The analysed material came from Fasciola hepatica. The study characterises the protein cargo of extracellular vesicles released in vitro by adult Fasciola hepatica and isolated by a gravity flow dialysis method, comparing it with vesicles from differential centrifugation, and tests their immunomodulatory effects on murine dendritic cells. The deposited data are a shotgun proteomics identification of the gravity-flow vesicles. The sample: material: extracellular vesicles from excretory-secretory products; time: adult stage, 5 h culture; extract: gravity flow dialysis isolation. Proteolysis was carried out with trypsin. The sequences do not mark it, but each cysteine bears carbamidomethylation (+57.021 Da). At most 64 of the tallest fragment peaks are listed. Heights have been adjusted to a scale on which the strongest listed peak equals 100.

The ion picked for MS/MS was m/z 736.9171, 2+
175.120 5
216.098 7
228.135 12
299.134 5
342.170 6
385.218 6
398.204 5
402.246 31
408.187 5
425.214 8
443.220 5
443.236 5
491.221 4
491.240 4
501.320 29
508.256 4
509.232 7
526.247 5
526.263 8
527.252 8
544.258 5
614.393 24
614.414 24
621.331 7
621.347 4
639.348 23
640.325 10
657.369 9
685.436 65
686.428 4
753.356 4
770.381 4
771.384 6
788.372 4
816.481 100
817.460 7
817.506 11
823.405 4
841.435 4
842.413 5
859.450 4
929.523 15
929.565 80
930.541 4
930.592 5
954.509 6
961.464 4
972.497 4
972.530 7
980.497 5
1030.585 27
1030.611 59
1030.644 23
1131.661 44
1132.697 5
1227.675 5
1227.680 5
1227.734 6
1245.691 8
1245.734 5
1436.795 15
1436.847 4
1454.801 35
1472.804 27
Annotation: y(1) 175.120; internal NT 216.098; b(3) 228.135; b(4) 342.170; y(3)-NH3 385.218; y(3) 402.246; b(5)-H2O 425.214; b(5) 443.220; y(4) 501.320; b(6)-H2O 526.263; b(6)-NH3 527.252; y(5) 614.393; b(7)-H2O 639.348; b(7)-NH3 640.325; b(7) 657.369; y(6) 685.436; b(8)-H2O 770.381; b(8)-NH3 771.384; y(7) 816.481; b(9)-H2O 841.435; b(9)-NH3 842.413; b(9) 859.450; y(8) 929.565; b(10)-H2O 954.509; b(10) 972.530; y(9) 1030.611; y(10) 1131.661; y(11)-H2O 1227.680; y(11) 1245.691
Top candidate: GGLNTTLMALVNLR (99%)
Mods: none
Monoisotopic mass: 1471.8181 Da
Mass error: +1.1 ppm
Explained intensity: 66%
Bond coverage: 10 of 13
Precursor neutral mass: 1471.820 Da